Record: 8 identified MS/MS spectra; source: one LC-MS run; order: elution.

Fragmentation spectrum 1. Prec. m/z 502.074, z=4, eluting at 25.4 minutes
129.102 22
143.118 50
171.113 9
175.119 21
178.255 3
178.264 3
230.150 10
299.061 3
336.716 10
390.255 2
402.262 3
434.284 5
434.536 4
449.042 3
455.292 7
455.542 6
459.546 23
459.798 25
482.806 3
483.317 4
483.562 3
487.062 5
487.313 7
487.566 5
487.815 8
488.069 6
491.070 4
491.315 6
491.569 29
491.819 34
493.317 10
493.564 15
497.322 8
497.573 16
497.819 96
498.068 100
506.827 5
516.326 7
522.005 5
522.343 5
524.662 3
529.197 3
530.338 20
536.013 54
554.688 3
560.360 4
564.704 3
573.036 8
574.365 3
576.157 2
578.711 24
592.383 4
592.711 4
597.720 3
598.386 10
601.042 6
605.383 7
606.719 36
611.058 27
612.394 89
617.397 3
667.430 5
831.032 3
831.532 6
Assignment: GITKPAIRRLARRGGVKR
Match confidence: 90%
Modifications: none
Annotated peaks: 143.118 a2; 171.113 b2; 175.119 y1; 230.150 TK internal; 336.716 y6++; 390.255 y10+++; 434.284 y15++++; 434.536 y15++++ 13C; 459.546 y16++++; 459.798 y16++++ 13C; 487.815 y17++++; 488.069 y17++++ 13C; 497.322 b9++; 497.573 precursor-H2O++++; 497.819 precursor-NH3++++; 498.068 precursor-NH3++++ 13C; 506.827 y9++; 516.326 y5; 536.013 y14+++; 578.711 y15+++; 611.058 b17+++; 612.394 y16+++; 667.430 b12++

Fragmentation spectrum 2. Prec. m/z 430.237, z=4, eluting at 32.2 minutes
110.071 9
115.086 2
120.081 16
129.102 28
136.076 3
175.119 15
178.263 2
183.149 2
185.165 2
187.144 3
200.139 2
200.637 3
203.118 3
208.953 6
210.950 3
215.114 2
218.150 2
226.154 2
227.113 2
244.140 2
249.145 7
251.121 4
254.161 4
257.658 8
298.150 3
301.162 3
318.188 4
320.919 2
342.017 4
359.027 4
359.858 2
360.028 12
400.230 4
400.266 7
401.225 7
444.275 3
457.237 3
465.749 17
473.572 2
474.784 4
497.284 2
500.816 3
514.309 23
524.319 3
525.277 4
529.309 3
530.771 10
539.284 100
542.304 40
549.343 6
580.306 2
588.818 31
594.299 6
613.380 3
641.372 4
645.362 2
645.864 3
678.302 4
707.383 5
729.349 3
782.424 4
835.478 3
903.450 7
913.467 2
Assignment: SRGQIVFMNREPKR
Match confidence: 99%
Modifications: none
Annotated peaks: 120.081 immonium F; 175.119 y1; 200.637 y3++; 215.114 b4++; 226.154 PK internal; 227.113 b2-NH3; 244.140 b2; 301.162 b3; 359.858 y8+++; 400.230 y6++; 400.266 y3; 457.237 y7-NH3++; 465.749 y7++; 514.309 a5; 525.277 b5-NH3; 529.309 y4; 530.771 y8-NH3++; 539.284 y8++; 542.304 b5; 580.306 y9-NH3++; 588.818 y9++; 613.380 a6; 641.372 b6; 645.362 y10++; 645.864 y10++ 13C; 782.424 y6-NH3; 913.467 y7-NH3

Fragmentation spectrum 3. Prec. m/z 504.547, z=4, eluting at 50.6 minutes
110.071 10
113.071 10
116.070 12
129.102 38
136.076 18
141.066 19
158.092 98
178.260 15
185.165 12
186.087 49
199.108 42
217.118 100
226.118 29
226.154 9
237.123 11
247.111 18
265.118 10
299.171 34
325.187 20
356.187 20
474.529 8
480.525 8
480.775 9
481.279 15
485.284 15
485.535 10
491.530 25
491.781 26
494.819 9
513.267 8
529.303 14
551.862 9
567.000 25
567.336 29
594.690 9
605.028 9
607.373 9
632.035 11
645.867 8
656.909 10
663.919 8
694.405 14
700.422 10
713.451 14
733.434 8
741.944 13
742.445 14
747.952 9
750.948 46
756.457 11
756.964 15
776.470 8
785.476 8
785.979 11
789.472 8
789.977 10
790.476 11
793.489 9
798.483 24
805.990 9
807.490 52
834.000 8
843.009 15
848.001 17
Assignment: NALLVRYTKKVPQVSTPT
Match confidence: 90%
Modifications: none
Annotated peaks: 136.076 immonium Y; 158.092 a2; 186.087 b2; 199.108 y2-H2O; 217.118 y2; 299.171 b3; 325.187 VPQ internal; 513.267 PQVST internal; 756.457 b13++; 756.964 b13++ 13C; 805.990 b14++

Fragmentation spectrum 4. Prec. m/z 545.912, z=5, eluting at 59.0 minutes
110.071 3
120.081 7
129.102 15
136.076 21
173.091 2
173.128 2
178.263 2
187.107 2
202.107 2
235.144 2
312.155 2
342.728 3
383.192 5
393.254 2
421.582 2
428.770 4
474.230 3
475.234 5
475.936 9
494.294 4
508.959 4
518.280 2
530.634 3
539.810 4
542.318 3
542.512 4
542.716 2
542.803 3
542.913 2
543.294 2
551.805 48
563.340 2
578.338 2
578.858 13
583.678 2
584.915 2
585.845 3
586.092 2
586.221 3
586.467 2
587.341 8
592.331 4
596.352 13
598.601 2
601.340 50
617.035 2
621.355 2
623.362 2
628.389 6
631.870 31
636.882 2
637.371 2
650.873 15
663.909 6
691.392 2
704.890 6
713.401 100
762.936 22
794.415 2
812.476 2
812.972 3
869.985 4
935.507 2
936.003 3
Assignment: AKRKTVTAMDVVYALKRQGRTLYG
Match confidence: 90%
Modifications: none
Annotated peaks: 136.076 immonium Y; 173.091 TA internal; 342.728 b6++; 393.254 b7++; 421.582 y11+++; 428.770 b8++; 475.936 y12+++; 494.294 b9++; 508.959 y13+++; 539.810 y9++; 542.512 precursor-NH3^5; 542.716 precursor-NH3^5 13C; 542.803 b10-H2O++; 542.913 precursor-NH3^5 13C2; 543.294 b10-NH3++; 551.805 b10++; 587.341 y10-H2O++; 592.331 b11-H2O++; 596.352 y10++; 601.340 b11++; 623.362 y11-NH3++; 631.870 y11++; 650.873 b12++; 704.890 y12-NH3++; 713.401 y12++; 762.936 y13++; 794.415 y7; 812.476 y14++; 812.972 y14++ 13C; 869.985 y15++; 935.507 y16++; 936.003 y16++ 13C

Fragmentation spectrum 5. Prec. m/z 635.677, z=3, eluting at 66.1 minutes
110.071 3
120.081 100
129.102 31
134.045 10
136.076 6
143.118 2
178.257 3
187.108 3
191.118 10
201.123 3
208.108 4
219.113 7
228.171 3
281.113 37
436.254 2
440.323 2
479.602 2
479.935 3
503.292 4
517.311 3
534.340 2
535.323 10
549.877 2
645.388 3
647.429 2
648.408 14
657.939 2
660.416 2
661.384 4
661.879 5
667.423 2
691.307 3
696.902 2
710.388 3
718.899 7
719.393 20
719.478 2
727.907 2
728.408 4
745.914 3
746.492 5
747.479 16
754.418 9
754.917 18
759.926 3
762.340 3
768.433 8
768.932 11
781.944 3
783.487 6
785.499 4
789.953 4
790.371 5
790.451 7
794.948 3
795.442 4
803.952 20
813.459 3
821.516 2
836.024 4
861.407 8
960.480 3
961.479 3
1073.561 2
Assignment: QPVKVLVGKNFEDVAFD
Match confidence: 90%
Modifications: none
Annotated peaks: 120.081 immonium F; 134.045 y1; 191.118 AF-CO internal; 208.108 b2-H2O; 219.113 AF internal; 228.171 VK internal; 281.113 y2; 436.254 b4-NH3; 440.323 VKVL internal; 534.340 b5-H2O; 535.323 b5-NH3; 647.429 b6-H2O; 648.408 b6-NH3; 661.384 b12-H2O++; 661.879 b12-NH3++; 718.899 b13-H2O++; 719.393 b13-NH3++; 727.907 b13++; 728.408 b13++ 13C; 746.492 b7-H2O; 747.479 b7-NH3; 768.433 b14-H2O++; 768.932 b14-NH3++; 803.952 b15-H2O++; 821.516 b8

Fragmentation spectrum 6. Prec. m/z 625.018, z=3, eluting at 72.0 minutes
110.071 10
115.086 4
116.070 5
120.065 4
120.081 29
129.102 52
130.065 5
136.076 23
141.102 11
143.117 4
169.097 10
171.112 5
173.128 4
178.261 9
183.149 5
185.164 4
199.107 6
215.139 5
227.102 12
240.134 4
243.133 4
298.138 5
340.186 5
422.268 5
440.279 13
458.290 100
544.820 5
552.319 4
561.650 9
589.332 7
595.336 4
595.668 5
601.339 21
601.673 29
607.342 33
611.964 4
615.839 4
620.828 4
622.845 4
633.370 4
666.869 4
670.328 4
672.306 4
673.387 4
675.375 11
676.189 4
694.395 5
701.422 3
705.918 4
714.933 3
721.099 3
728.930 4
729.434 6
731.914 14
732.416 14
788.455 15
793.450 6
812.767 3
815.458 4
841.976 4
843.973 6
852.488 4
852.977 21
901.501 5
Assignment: APELLFFAKRYKAAFT
Match confidence: 90%
Modifications: none
Annotated peaks: 120.065 y1; 120.081 immonium F; 136.076 immonium Y; 141.102 a2; 169.097 b2; 298.138 b3; 340.186 PEL internal; 601.339 y15+++; 601.673 y15+++ 13C; 675.375 y11++; 731.914 y12++; 732.416 y12++ 13C; 788.455 y13++; 843.973 y14-H2O++; 852.977 y14++; 901.501 y15++

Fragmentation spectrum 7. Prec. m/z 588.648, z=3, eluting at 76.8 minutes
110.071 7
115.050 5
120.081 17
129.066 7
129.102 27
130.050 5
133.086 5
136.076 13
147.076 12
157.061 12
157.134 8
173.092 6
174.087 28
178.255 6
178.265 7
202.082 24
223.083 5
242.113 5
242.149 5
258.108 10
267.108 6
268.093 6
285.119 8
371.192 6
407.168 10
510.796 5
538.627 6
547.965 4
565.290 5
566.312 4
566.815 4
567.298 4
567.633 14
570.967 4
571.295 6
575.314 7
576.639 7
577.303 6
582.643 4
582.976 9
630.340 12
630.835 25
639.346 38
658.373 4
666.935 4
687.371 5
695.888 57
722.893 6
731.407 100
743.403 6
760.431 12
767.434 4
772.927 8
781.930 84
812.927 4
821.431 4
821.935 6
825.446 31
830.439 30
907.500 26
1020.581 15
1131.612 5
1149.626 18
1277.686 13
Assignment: NSTAIQELFKRISEQ
Match confidence: 99%
Modifications: none
Annotated peaks: 120.081 immonium F; 129.066 y1-H2O; 130.050 y1-NH3; 147.076 y1; 173.092 TA internal; 174.087 a2; 202.082 b2; 242.149 IQ internal; 258.108 y2-H2O; 285.119 b3-H2O; 371.192 IQE internal; 510.796 y8++; 566.312 y9-H2O++; 566.815 y9-H2O++ 13C; 575.314 y9++; 582.643 precursor-H2O+++; 582.976 precursor-NH3+++; 630.340 y10-H2O++; 630.835 y10-NH3++; 639.346 y10++; 687.371 y11-NH3++; 695.888 y11++; 722.893 y12-NH3++; 731.407 y12++; 743.403 y6-NH3; 760.431 y6; 772.927 y13-H2O++; 781.930 y13++; 825.446 y14++; 907.500 y7; 1020.581 y8; 1131.612 y9-H2O; 1149.626 y9; 1277.686 y10

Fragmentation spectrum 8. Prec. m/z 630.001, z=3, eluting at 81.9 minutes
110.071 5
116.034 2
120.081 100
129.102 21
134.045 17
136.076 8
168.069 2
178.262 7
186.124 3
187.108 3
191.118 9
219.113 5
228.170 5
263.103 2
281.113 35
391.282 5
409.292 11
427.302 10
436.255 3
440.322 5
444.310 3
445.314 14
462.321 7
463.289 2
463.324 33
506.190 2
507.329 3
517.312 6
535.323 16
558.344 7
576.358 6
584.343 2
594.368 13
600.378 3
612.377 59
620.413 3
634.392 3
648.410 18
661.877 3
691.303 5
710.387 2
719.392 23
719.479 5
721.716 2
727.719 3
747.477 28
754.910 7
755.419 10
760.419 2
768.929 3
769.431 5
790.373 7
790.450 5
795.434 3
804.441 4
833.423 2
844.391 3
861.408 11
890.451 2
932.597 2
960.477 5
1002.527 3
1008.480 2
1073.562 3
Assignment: [Gln->pyro-Glu]-QPVKVLVGKNFEDVAFD
Match confidence: 99%
Modifications: cyclisation to pyroglutamate on the N-terminus
Annotated peaks: 116.034 y1-H2O; 120.081 immonium F; 134.045 y1; 186.124 GK internal; 191.118 AF-CO internal; 219.113 AF internal; 228.170 VK internal; 263.103 y2-H2O; 281.113 y2; 436.255 b4; 440.322 VKVL internal; 506.190 NFED internal; 507.329 a5; 517.312 b5-H2O; 535.323 b5; 620.413 a6; 648.410 b6; 661.877 b12++; 710.387 b13-H2O++; 719.392 b13++; 719.479 a7; 747.477 b7; 760.419 b14-NH3++; 768.929 b14++; 769.431 b14++ 13C; 795.434 b15-H2O++; 804.441 b15++; 932.597 b9

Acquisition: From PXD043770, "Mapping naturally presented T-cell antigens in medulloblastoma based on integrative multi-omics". Species of origin: Homo sapiens. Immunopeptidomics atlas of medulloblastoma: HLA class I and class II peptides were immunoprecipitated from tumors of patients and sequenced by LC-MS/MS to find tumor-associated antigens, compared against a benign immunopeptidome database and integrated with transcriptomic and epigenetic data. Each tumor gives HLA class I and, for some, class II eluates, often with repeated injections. The sample: material: brain tumor tissue; clinical group: medulloblastoma; extract: HLA class II immunoprecipitation (Tü39 and L243). No protease was added before measurement. Fragmentation by HCD; spectra measured on Orbitrap Fusion Lumos.